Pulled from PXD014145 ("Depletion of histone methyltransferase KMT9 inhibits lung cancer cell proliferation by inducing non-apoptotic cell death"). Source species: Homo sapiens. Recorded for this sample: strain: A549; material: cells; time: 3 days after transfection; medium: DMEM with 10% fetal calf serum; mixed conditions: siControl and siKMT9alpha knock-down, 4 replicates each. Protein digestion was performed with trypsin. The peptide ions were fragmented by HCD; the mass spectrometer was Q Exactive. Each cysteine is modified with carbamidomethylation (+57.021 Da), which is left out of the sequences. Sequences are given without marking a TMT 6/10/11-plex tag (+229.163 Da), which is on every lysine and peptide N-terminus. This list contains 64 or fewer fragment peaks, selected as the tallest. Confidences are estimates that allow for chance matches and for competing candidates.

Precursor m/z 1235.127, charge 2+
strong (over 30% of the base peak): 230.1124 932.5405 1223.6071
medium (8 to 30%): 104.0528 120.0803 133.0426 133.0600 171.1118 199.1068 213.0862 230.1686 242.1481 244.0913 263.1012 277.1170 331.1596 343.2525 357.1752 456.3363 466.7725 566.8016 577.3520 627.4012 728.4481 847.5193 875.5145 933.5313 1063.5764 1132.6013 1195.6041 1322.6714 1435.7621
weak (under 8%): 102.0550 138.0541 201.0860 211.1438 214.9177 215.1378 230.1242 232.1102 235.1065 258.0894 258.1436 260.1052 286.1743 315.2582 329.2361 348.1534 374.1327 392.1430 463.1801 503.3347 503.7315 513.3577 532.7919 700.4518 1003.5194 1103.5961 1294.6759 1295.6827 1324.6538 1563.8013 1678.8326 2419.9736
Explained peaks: imm. E = 102.0550, imm. M = 104.0528, imm. F = 120.0803, imm. C(cam) = 133.0426, y1 = 133.0600, LG internal = 171.1118, TP internal = 199.1068, EA internal = 201.0860, y2-NH3 = 213.0862, LT internal = 215.1378, y2 = 230.1124, tag ion = 230.1686, CV-CO internal = 232.1102, DF-CO internal = 235.1065, LQ internal = 242.1481, QD internal = 244.0913, CV internal = 260.1052, DF internal = 263.1012, FE internal = 277.1170, ALT internal = 286.1743, a1 = 315.2582, y3 = 331.1596, b1 = 343.2525, FEA internal = 348.1534, LQD internal = 357.1752, DFE-H2O internal = 374.1327, DFE internal = 392.1430, b2 = 456.3363, DFEA internal = 463.1801, b3 = 513.3577, b4 = 627.4012, a5 = 700.4518, b5 = 728.4481, a6 = 847.5193, b6 = 875.5145, b7 = 932.5405, b8 = 1063.5764, a9 = 1195.6041, b9 = 1223.6071, a10 = 1294.6759, a10 isotope = 1295.6827, b10 = 1322.6714, b11 = 1435.7621, b12 = 1563.8013, b13 = 1678.8326
Top hit: ILGNTFGMCVLQDFEALTPN - 0.99
Molecular formula: C107[13C]4H174N25[15N]O33S2; Theoretical neutral mass: 2468.2283 Da; Share of listed intensity explained: 85%; Backbone bonds with an ion: 16 of 19; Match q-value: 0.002; Taxon: Homo sapiens; Neutral mass: 2468.239 Da; Specificity: one end was not made by the enzyme